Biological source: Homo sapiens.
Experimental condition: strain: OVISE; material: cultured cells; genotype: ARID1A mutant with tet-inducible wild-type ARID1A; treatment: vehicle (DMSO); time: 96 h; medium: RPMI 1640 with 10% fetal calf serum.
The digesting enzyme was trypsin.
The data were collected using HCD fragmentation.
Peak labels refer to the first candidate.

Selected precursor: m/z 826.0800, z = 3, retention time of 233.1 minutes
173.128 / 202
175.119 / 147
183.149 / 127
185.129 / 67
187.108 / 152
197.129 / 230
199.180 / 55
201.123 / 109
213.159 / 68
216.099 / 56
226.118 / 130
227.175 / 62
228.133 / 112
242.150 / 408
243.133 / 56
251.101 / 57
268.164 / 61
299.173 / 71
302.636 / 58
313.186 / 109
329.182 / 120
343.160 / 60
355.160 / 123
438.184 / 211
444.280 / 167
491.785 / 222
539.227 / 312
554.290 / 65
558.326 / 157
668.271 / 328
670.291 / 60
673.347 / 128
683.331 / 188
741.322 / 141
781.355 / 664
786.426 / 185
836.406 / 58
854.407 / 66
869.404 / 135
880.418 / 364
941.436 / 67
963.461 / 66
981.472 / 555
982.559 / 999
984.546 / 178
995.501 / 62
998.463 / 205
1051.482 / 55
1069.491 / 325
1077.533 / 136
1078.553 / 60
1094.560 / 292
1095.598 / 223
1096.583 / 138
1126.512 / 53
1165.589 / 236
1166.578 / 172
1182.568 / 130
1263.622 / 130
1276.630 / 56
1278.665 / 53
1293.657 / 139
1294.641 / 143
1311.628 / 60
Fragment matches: 438.184 is y3 +C(+57.02)MK | 539.227 is y4 +T | 668.271 is y5 +E | 781.355 is y6 +L | 880.418 is y7 +V | 981.472 is y8 +T | 1094.560 is y9 +L | 1165.589 is y10 +A | 1293.657 is y11 +Q | 242.150 is b2 +IQ | 329.182 is b3 +S | 554.290 is b5 +PQ | 683.331 is b6 +E | 869.404 is b7 +W | 998.463 is b8 +E | 1069.491 is b9 +A | 1182.568 is b10 +I | 963.461 is y8-H2O | 1077.533 is y9-NH3 | 1276.630 is y11-NH3 | 1051.482 is b9-H2O | 173.128 is int. TV-CO | 185.129 is int. AI | 201.123 is int. TV | 213.159 is int. VL | 216.099 is int. QS | 226.118 is int. PQ | 243.133 is int. LE | 313.186 is int. AIQ | 355.160 is int. PQE | 741.322 is int. PQEWEA
Putative peptide: IQSPQEWEAIQALTVLETC(+57.02)MK via the M+1 peak
How sure: 85%
Not ruled out: IQSPQEWEAIQ(+0.98)ALTVLETC(+57.02)MK 5%
Modified residues: carbamidomethylation on C19 | Molecular formula: C108H175N27O35S2 | Calculated monoisotopic mass: 2474.2185 Da | Matched intensity: 57% | Bond coverage: 16 of 20 | Protein match: ADP-ribosylation factor-binding protein GGA1 (GGA1, Q9UJY5) | Protein's organism: Homo sapiens | Neutral mass: 2475.218 Da (M+1 peak) | Order not shown by the fragments: I1-Q2, P4-Q5, C19-K21